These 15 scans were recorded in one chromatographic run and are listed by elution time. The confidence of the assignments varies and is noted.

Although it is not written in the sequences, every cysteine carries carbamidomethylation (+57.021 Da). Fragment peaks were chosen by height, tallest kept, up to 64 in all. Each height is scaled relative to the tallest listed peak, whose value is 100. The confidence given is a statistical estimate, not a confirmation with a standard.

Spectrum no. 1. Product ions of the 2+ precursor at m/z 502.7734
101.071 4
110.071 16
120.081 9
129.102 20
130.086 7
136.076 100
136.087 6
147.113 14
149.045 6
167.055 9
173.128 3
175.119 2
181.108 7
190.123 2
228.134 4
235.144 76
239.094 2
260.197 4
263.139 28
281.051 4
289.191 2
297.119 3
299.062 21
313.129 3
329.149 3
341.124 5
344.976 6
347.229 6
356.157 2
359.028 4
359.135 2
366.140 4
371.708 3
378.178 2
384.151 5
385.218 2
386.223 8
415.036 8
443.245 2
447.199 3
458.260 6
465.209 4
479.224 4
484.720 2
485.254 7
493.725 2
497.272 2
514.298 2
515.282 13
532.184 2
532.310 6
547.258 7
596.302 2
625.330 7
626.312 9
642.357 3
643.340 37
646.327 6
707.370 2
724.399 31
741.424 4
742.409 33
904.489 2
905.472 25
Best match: VYVQGQ[Ammonia-loss]SLK
Assignment confidence: uncertain
Competing matches: VYVQ[Ammonia-loss]GQSLK - outside chance
The site of the modification is ambiguous.
Assignments (first sequence):
147.113: y1
260.197: y2
347.229: y3
458.260: y4
515.282: y5
643.340: y6
742.409: y7
371.708: y7++
905.472: y8
263.139: b2
129.102: y1-H2O
130.086: y1-NH3
497.272: y5-H2O
625.330: y6-H2O
626.312: y6-NH3
724.399: y7-H2O
235.144: a2
228.134: internal VQ
297.119: internal QGQ[Ammonia-loss]
384.151: internal QGQ[Ammonia-loss]S
101.071: imm(Q)
136.076: imm(Y)

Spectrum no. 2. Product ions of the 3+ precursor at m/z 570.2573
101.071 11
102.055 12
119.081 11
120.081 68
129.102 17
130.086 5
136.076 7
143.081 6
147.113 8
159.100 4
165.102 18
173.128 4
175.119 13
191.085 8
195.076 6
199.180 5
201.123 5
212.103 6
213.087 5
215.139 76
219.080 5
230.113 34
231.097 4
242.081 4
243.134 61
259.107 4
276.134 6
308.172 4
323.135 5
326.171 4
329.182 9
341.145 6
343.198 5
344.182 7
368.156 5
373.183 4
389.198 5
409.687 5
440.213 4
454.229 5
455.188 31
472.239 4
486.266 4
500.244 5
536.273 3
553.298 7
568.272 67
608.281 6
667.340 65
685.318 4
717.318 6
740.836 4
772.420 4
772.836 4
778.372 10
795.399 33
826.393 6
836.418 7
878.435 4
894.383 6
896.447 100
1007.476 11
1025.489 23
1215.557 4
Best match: FQSMTDYGKDLM[Oxidation]EK
Assignment confidence: secure
Assignments:
147.113: y1
536.273: y4
836.418: y7
500.244: y8++
1215.557: y10
608.281: y10++
276.134: b2
129.102: y1-H2O
130.086: y1-NH3
772.420: y7-CH4SO
259.107: b2-NH3
101.071: imm(Q)
102.055: imm(E)
120.081: imm(F)
136.076: imm(Y)

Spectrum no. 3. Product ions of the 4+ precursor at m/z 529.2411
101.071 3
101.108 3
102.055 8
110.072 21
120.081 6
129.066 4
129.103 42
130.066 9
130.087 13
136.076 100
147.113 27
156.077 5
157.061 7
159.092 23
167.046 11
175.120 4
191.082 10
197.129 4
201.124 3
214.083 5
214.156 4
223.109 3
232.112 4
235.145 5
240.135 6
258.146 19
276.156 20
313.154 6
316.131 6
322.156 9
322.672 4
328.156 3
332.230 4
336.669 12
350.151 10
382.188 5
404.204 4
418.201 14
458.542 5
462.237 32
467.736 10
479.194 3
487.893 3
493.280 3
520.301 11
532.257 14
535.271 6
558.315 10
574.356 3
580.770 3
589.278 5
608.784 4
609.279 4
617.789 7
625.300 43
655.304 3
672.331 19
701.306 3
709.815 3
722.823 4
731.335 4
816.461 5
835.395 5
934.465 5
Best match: KCVFHYVENGD[Dehydrated]SAYWEK
Assignment confidence: uncertain
Competing matches: KCVFHYVENGDS[Dehydrated]AYWEK - outside chance
The site of the modification is ambiguous.
Assignments (first sequence):
147.113: y1
276.156: y2
462.237: y3
625.300: y4
313.154: y4++
609.279: y15+++
535.271: b4
672.331: b5
336.669: b5++
835.395: b6
418.201: b6++
934.465: b7
467.736: b7++
532.257: b8++
589.278: b9++
617.789: b10++
709.815: b12++
129.103: y1-H2O
130.087: y1-NH3
258.146: y2-H2O
223.109: y3-NH3++
655.304: b5-NH3
328.156: b5-NH3++
580.770: b9-NH3++
608.784: b10-H2O++
701.306: b12-NH3++
101.108: a1
316.131: internal WE
322.156: internal YW-CO
350.151: internal YW
479.194: internal YWE
102.055: imm(E)
110.072: imm(H)
120.081: imm(F)
136.076: imm(Y)
159.092: imm(W)

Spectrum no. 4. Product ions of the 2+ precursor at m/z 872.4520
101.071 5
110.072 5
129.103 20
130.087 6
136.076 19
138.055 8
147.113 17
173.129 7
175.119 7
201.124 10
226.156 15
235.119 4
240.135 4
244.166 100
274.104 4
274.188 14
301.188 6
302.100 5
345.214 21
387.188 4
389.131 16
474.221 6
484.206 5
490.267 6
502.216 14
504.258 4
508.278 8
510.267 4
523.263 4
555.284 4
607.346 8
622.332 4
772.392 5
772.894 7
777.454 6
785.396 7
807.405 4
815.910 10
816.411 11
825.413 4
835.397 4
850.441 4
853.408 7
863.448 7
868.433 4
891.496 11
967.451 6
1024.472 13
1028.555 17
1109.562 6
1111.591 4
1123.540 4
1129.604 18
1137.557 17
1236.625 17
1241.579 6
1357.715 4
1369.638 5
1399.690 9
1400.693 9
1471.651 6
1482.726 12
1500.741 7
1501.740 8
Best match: ISGEDITHNGIVYTPK
Assignment confidence: secure
Assignments:
147.113: y1
244.166: y2
345.214: y3
508.278: y4
607.346: y5
777.454: y7
891.496: y8
1028.555: y9
1129.604: y10
1357.715: y12
772.392: y14++
815.910: y15++
201.124: b2
387.188: b4
502.216: b5
853.408: b8
967.451: b9
1024.472: b10
1137.557: b11
1236.625: b12
1399.690: b13
1500.741: b14
129.103: y1-H2O
130.087: y1-NH3
226.156: y2-H2O
490.267: y4-H2O
1111.591: y10-H2O
240.135: b3-H2O
484.206: b5-H2O
835.397: b8-H2O
1482.726: b14-H2O
173.129: a2
474.221: a5
825.413: a8
1109.562: a11
863.448: precursor-H2O++
274.104: internal SGE
302.100: internal GED
389.131: internal SGED
110.072: imm(H)
136.076: imm(Y)
772.894: y14++ M+1
816.411: y15++ M+1
1400.693: b13 M+1
1501.740: b14 M+1

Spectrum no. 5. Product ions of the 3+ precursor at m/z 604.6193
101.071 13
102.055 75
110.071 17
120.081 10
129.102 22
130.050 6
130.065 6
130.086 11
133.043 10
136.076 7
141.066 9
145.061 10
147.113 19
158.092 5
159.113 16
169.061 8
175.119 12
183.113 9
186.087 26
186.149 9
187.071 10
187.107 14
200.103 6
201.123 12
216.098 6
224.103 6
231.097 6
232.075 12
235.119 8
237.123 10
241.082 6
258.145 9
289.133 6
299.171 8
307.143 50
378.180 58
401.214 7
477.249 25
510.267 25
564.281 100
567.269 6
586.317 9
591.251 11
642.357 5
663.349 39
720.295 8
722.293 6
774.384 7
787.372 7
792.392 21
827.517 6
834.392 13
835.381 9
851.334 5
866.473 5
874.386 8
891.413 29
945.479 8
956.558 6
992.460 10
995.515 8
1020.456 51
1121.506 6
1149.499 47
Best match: ANLMHN[Ammonia-loss]LGGEEVSVACK
Assignment confidence: favoured
Assignments:
147.113: y1
307.143: y2
378.180: y3
477.249: y4
564.281: y5
663.349: y6
792.392: y7
186.087: b2
299.171: b3
567.269: b5
834.392: b8
891.413: b9
1020.456: b10
1149.499: b11
129.102: y1-H2O
130.086: y1-NH3
289.133: y2-H2O
774.384: y7-H2O
169.061: b2-NH3
874.386: b9-NH3
158.092: a2
992.460: a10
1121.506: a11
159.113: internal VS-CO
187.071: internal GE
187.107: internal VS
232.075: internal AC
258.145: internal SVA
102.055: imm(E)
110.071: imm(H)
133.043: imm(C(cam))

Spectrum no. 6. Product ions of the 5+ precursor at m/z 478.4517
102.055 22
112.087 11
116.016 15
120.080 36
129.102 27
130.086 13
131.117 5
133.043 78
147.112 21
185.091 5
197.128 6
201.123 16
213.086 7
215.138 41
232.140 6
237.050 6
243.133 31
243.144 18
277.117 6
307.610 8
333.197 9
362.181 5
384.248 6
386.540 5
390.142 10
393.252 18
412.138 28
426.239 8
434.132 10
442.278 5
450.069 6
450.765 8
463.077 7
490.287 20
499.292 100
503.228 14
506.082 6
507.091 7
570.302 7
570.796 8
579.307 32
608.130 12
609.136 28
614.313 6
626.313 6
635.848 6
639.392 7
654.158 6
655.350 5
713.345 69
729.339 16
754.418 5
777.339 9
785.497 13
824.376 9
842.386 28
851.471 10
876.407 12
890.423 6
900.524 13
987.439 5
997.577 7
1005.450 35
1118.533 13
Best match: N[Deamidated]LKQEDFELLCPDGTRKPVK
Assignment confidence: probable
Assignments:
147.112: y1
785.497: y7
393.252: y7++
900.524: y8
450.765: y8++
997.577: y9
499.292: y9++
333.197: y9+++
579.307: y10++
386.540: y10+++
635.848: y11++
614.313: b5
729.339: b6
876.407: b7
1005.450: b8
503.228: b8++
1118.533: b9
129.102: y1-H2O
130.086: y1-NH3
384.248: y7-H2O++
490.287: y9-H2O++
570.302: y10-H2O++
570.796: y10-NH3++
987.439: b8-H2O
201.123: a2
185.091: internal PD-CO
197.128: internal PV
213.086: internal PD
215.138: internal EL-CO
243.133: internal EL
277.117: internal FE
655.350: internal PDGTRK
102.055: imm(E)
112.087: imm(R-NH3)
120.080: imm(F)
133.043: imm(C(cam))

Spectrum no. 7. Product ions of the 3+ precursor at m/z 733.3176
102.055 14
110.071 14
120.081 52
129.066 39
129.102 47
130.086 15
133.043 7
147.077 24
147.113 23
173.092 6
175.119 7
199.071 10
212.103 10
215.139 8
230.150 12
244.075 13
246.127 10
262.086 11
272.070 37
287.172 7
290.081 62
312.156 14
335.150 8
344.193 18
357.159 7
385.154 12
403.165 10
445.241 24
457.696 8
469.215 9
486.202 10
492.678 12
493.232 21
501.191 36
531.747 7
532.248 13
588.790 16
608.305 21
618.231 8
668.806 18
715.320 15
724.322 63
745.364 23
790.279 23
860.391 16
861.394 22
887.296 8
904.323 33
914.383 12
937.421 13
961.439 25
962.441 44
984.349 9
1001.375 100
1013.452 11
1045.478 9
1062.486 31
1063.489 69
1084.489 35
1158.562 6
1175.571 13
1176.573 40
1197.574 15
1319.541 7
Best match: FPSLHGDCVALPNGDD[Dehydrated]GECR
Assignment confidence: uncertain
Competing matches: FPSLHGDCVALPNGDDGE[Dehydrated]CR - outside chance; FPSLHGDCVALPNGD[Dehydrated]DGECR - outside chance
The site of the modification is ambiguous.
Assignments (first sequence):
175.119: y1
335.150: y2
618.231: y5
790.279: y7
904.323: y8
1001.375: y9
501.191: y9++
445.241: b4
914.383: b8
457.696: b8++
1013.452: b9
1084.489: b10
1197.574: b11
887.296: y8-NH3
984.349: y9-NH3
492.678: y9-NH3++
102.055: imm(E)
110.071: imm(H)
120.081: imm(F)
133.043: imm(C(cam))

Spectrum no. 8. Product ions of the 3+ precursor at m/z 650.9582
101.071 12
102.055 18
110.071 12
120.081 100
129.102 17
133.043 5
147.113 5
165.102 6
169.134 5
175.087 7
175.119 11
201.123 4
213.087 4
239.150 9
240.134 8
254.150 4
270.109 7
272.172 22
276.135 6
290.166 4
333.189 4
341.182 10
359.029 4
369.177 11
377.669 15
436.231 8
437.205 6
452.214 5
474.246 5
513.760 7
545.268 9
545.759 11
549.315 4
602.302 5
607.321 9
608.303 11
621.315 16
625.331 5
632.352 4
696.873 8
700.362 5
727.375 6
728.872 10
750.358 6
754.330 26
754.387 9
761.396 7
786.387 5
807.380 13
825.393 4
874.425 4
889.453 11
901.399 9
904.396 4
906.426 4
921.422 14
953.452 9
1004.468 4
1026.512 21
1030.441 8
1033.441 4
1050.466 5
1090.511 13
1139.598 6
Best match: CPRPQDFENGEFW[Oxidation]PR
Assignment confidence: favoured
Assignments:
175.119: y1
272.172: y2
474.246: y3
621.315: y4
750.358: y5
807.380: y6
921.422: y7
1050.466: y8
754.330: b6
377.669: b6++
901.399: b7
1030.441: b8
904.396: y7-NH3
452.214: y7-H2O++
1033.441: y8-NH3
133.043: a1
101.071: imm(Q)
102.055: imm(E)
120.081: imm(F)

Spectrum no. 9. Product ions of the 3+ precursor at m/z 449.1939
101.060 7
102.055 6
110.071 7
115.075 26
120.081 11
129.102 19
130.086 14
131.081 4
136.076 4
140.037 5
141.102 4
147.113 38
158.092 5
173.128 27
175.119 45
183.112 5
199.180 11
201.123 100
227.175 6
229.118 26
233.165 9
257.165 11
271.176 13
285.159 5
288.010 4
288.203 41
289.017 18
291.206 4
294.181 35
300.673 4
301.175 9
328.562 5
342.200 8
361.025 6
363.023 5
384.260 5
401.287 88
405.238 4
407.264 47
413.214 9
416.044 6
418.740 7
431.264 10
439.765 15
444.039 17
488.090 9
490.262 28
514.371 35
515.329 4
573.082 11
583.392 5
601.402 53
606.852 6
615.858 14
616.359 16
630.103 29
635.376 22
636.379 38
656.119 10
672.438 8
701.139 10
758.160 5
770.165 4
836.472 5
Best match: M[Oxidation]NEETASLLLR with an iron(III) ion in place of three protons (+52.911 Da); the site is not settled
Assignment confidence: probable
Assignments:
175.119: y1
288.203: y2
401.287: y3
514.371: y4
601.402: y5
672.438: y6
444.039: b3
573.082: b4
158.092: y1-NH3
271.176: y2-NH3
384.260: y3-NH3
583.392: y5-H2O
656.119: b5-H2O
416.044: a3
102.055: imm(E)

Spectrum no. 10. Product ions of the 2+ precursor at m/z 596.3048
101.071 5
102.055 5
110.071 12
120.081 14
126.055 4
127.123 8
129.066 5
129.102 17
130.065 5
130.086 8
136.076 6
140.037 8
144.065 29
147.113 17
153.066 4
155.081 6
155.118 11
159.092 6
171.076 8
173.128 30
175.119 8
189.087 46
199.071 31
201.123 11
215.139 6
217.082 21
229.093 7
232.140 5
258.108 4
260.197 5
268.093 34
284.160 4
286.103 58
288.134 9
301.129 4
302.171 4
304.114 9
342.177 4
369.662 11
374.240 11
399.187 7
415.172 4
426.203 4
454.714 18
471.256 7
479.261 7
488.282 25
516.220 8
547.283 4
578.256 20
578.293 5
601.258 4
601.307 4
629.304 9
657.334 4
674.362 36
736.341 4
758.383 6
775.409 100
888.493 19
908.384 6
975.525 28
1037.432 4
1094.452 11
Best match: DTSITWNNLK
Assignment confidence: secure
Assignments:
147.113: y1
260.197: y2
374.240: y3
488.282: y4
674.362: y5
775.409: y6
888.493: y7
975.525: y8
217.082: b2
304.114: b3
129.102: y1-H2O
130.086: y1-NH3
471.256: y4-NH3
657.334: y5-NH3
758.383: y6-NH3
479.261: y8-H2O++
199.071: b2-H2O
286.103: b3-H2O
399.187: b4-H2O
189.087: a2
173.128: internal SI-CO
201.123: internal SI
215.139: internal IT
229.093: internal NN
284.160: internal TSI-H2O
288.134: internal TW
301.129: internal WN
302.171: internal TSI
342.177: internal NNL
415.172: internal WNN
516.220: internal TWNN
159.092: imm(W)

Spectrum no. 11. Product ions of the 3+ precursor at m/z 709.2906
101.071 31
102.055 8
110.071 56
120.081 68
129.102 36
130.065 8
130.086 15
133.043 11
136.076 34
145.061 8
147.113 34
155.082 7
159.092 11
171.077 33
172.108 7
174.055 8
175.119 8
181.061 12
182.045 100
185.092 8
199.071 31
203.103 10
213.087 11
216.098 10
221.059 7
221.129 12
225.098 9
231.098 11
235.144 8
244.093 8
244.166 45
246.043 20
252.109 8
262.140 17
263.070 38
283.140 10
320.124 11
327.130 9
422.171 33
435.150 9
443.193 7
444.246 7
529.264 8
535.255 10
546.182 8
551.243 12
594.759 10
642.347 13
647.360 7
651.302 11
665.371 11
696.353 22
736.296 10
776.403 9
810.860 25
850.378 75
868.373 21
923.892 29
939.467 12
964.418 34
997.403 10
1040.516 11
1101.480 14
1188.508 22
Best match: DM[Oxidation]QDGFDISHNPW[Dioxidation]ICDK
Assignment confidence: probable
Assignments:
147.113: y1
262.140: y2
422.171: y3
535.255: y4
850.378: y6
964.418: y7
1101.480: y8
551.243: y8++
1188.508: y9
594.759: y9++
651.302: y10++
810.860: y13++
868.373: y14++
263.070: b2
129.102: y1-H2O
130.086: y1-NH3
736.296: y5-NH3
923.892: y15-NH3++
997.403: y16-NH3++
199.071: b2-CH4SO
327.130: b3-CH4SO
216.098: internal QD-CO
225.098: internal SH
244.093: internal QD
252.109: internal HN
320.124: internal DGF
435.150: internal DGFD
101.071: imm(Q)
110.071: imm(H)
120.081: imm(F)
133.043: imm(C(cam))
159.092: imm(W)

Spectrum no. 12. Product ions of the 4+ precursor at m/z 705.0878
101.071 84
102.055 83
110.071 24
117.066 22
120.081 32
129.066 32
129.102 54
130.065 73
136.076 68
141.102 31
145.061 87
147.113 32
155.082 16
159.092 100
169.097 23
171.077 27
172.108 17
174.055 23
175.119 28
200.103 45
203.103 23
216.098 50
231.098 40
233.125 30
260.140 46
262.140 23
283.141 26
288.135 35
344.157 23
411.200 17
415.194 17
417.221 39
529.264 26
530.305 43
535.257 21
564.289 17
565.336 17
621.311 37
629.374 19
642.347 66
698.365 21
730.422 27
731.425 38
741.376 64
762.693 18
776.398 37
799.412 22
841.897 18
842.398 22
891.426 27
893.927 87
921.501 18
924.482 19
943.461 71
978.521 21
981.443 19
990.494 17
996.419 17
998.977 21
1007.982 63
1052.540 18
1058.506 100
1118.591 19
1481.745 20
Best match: SGAQATWTEVSW[Dioxidation]PHEKVDGALCLDK
Assignment confidence: probable
Assignments:
147.113: y1
262.140: y2
535.257: y4
776.398: y7
891.426: y8
990.494: y9
1118.591: y10
1481.745: y13
741.376: y13++
893.927: y15++
943.461: y16++
1007.982: y17++
1058.506: y18++
145.061: b2
216.098: b3
344.157: b4
415.194: b5
129.102: y1-H2O
841.897: y14-NH3++
998.977: y17-H2O++
117.066: a2
129.066: internal GA
172.108: internal AQ-CO
200.103: internal AQ
203.103: internal TE-CO
231.098: internal TE
260.140: internal TW-CO
288.135: internal TW
101.071: imm(Q)
102.055: imm(E)
110.071: imm(H)
159.092: imm(W)
842.398: y14-NH3++ M+1

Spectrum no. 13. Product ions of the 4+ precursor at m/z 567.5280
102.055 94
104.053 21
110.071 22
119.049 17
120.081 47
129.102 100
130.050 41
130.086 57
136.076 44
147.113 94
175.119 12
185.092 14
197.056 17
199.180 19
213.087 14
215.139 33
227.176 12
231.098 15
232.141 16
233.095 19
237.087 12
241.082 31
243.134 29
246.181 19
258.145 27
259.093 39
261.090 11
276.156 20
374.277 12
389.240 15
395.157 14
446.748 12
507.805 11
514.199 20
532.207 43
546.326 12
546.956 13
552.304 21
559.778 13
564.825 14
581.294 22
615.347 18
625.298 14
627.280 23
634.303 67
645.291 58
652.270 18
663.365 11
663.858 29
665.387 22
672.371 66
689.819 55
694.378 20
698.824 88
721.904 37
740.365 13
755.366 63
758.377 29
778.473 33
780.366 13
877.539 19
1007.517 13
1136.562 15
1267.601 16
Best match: M[Oxidation]GPTELLIEMEDW[Dioxidation]KGDKVK
Assignment confidence: favoured
Competing matches: MGP[Oxidation]TELLIEMEDW[Dioxidation]KGDKVK - outside chance
The site of the modification is ambiguous.
Assignments (first sequence):
147.113: y1
246.181: y2
374.277: y3
546.326: y5
446.748: y7++
1007.517: y8
1136.562: y9
1267.601: y10
634.303: y10++
698.824: y11++
755.366: y12++
532.207: b5
645.291: b6
758.377: b7
129.102: y1-H2O
130.086: y1-NH3
559.778: y9-H2O++
625.298: y10-H2O++
689.819: y11-H2O++
514.199: b5-H2O
581.294: b6-CH4SO
627.280: b6-H2O
694.378: b7-CH4SO
740.365: b7-H2O
199.180: internal LL-CO
213.087: internal TE-H2O
215.139: internal EL-CO
227.176: internal LL
231.098: internal TE
233.095: internal EM-CO
243.134: internal EL
261.090: internal EM
102.055: imm(E)
104.053: imm(M)

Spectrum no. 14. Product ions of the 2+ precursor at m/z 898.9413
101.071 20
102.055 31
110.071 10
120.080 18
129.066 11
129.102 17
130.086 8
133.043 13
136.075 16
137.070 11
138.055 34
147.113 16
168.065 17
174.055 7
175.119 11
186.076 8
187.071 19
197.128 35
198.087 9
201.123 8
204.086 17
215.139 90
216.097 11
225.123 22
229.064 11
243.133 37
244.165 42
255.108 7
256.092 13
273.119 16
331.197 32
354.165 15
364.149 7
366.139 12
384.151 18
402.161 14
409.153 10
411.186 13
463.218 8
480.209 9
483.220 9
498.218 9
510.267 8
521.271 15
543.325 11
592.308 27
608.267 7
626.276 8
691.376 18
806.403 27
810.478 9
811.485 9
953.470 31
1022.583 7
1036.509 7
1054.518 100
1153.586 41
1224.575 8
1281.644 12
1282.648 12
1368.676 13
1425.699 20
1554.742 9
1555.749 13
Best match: EIEGSQVTFDVAW[Trp->Kynurenin]SPK
Assignment confidence: probable
Assignments:
147.113: y1
244.165: y2
331.197: y3
521.271: y4
592.308: y5
691.376: y6
806.403: y7
953.470: y8
1054.518: y9
1153.586: y10
1281.644: y11
1368.676: y12
1425.699: y13
1554.742: y14
243.133: b2
129.102: y1-H2O
130.086: y1-NH3
1036.509: y9-H2O
225.123: b2-H2O
354.165: b3-H2O
411.186: b4-H2O
498.218: b5-H2O
626.276: b6-H2O
102.055: a1
215.139: a2
187.071: internal EG
198.087: internal SQ-H2O
201.123: internal VT
216.097: internal SQ
255.108: internal GSQ-H2O
273.119: internal GSQ
364.149: internal TFD
402.161: internal EGSQ
463.218: internal VTFD
101.071: imm(Q)
120.080: imm(F)
1282.648: y11 M+1
1555.749: y14 M+1

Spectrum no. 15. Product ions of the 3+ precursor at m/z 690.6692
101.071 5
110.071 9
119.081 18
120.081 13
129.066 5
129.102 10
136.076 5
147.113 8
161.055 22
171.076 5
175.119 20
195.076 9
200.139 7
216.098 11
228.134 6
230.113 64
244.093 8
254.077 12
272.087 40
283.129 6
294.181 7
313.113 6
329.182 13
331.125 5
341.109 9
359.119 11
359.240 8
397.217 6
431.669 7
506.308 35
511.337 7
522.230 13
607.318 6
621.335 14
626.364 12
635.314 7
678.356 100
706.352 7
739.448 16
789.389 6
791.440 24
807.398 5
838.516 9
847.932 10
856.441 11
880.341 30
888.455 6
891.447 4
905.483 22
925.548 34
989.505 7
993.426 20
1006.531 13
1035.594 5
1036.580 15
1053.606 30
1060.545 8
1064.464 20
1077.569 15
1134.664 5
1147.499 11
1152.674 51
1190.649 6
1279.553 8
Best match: [Formyl]-DQSPASHEIATNLGDFALR
Assignment confidence: uncertain
Competing matches: [Formyl]-DQSPASHEIATNLGDFAIR - uncertain
Leucine and isoleucine cannot be told apart here.
Assignments (first sequence):
175.119: y1
359.240: y3
506.308: y4
621.335: y5
678.356: y6
791.440: y7
905.483: y8
1006.531: y9
1077.569: y10
1190.649: y11
856.441: y16++
272.087: b2
359.119: b3
880.341: b8
993.426: b9
1064.464: b10
1279.553: b12
888.455: y8-NH3
989.505: y9-NH3
1060.545: y10-NH3
847.932: y16-NH3++
891.447: y17-NH3++
254.077: b2-H2O
341.109: b3-H2O
431.669: b8-H2O++
1147.499: b11-H2O
244.093: a2
331.125: a3
200.139: internal NL-CO
216.098: internal QS
228.134: internal NL
329.182: internal TNL
522.230: internal PASHE
635.314: internal PASHEI
101.071: imm(Q)
110.071: imm(H)
120.081: imm(F)

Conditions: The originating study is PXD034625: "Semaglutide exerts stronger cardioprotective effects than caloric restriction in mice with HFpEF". Organism(s): Mus musculus. Aged female mice were fed a high-fat diet with angiotensin II infusion to model HFpEF, then treated with semaglutide, vehicle or pair feeding, and compared with chow controls. Left ventricle and plasma proteomes were measured. Proteins from plasma digested with trypsin, peptides fractionated offline (Dionex Ultimate 3000), separated by Easy-nLC 1200 and measured on Orbitrap Exploris 480 or Q Exactive HF; DDA library runs, DIA for samples. Sample details: material: blood plasma. Digest: trypsin. Fragmentation technique: HCD.